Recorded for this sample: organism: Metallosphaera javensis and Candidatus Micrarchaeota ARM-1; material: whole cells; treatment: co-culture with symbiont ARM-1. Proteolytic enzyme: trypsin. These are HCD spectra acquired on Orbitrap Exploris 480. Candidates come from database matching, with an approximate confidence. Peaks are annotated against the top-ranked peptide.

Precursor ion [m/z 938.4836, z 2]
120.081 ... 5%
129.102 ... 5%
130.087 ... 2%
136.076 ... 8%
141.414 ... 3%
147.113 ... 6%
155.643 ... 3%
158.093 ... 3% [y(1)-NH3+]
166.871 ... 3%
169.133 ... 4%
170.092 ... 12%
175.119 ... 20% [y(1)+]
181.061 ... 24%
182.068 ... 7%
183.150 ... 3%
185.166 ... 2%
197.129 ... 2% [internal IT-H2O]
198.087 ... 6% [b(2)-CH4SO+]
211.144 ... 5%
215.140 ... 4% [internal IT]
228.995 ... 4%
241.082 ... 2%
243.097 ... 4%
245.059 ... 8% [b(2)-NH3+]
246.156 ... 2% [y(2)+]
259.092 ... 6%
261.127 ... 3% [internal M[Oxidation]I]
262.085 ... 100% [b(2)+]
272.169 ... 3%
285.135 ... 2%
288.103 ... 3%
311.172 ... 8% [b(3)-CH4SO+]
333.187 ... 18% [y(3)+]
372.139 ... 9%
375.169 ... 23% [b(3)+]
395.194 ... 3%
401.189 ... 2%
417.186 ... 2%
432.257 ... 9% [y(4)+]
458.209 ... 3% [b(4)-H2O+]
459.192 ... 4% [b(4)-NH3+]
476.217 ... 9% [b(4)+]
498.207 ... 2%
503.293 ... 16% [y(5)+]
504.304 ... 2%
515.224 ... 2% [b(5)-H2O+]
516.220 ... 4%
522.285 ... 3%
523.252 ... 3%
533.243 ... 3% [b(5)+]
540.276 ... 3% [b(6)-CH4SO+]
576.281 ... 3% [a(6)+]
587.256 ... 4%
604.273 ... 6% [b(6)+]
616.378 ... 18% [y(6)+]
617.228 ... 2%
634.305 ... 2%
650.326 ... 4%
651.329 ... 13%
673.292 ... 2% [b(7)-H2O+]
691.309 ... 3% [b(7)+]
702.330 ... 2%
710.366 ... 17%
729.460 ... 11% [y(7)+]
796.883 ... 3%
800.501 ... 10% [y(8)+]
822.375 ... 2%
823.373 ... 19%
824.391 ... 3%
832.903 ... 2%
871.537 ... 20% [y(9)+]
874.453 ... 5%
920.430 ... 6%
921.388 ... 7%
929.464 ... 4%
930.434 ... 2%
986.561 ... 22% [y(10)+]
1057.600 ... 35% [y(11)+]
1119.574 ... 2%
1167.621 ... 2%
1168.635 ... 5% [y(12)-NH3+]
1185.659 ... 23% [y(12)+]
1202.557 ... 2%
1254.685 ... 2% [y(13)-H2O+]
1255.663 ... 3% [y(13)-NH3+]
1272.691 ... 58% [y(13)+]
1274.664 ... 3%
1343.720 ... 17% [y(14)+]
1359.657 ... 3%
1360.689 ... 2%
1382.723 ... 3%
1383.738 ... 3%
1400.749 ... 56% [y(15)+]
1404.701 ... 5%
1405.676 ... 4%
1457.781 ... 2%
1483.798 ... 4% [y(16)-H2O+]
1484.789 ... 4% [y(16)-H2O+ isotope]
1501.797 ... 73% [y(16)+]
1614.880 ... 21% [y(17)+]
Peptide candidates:
1) NM[Oxidation]ITGASQADAAILAVSAR (99%)
Formula: C77H134N24O28S | Calculated mass: 1874.9520 Da | Error: +0.3 ppm | Explained intensity: 70% | Backbone bonds with an ion: 17 of 18 | Residues the ladder does not order: N1-M2